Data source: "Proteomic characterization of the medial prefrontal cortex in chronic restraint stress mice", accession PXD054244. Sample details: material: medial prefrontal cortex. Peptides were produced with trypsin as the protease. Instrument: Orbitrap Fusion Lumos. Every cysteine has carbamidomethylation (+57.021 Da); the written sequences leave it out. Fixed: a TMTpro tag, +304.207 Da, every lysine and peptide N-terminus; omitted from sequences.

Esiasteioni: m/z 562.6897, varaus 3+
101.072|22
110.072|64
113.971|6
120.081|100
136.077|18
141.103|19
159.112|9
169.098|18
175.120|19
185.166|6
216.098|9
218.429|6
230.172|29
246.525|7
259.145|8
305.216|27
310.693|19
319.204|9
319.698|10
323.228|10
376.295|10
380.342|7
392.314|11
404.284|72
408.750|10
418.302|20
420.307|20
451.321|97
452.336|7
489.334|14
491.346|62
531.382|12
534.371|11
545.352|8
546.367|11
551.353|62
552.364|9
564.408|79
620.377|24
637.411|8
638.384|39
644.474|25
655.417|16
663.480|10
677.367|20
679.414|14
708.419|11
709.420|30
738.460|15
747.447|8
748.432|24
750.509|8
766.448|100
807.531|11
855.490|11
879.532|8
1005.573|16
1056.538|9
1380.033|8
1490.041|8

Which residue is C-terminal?
The residue is lysine (K).

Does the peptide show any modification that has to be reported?
No modification to report.

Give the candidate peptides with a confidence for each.
VFSQLGSVLK - secure

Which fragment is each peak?
m/z 120.081: imm. F
m/z 766.448: b(4)
m/z 451.321: y(1)
m/z 564.408: y(2)
m/z 404.284: b(1)
m/z 551.353: b(2)
m/z 638.384: b(3)
m/z 305.216: intact tag
m/z 748.432: b(4)-H2O
m/z 620.377: b(3)-H2O
m/z 101.072: imm. Q
m/z 1005.573: b(7)-H2O
m/z 807.531: y(5)
m/z 663.480: y(3)
m/z 376.295: a(1)
m/z 216.098: internal-SQ
m/z 750.509: y(4)
m/z 879.532: b(5)

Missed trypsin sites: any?
Missed cleavages: none.

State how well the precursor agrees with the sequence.
m/z calculated: 562.6864. Resulting error: +5.9 ppm.

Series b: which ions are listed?
b1, b2, b3, b4 and b5.

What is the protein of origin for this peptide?
Protein arginine methyltransferase NDUFAF7, mitochondrial (Ndufaf7, Q9CWG8), residues 132 to 141.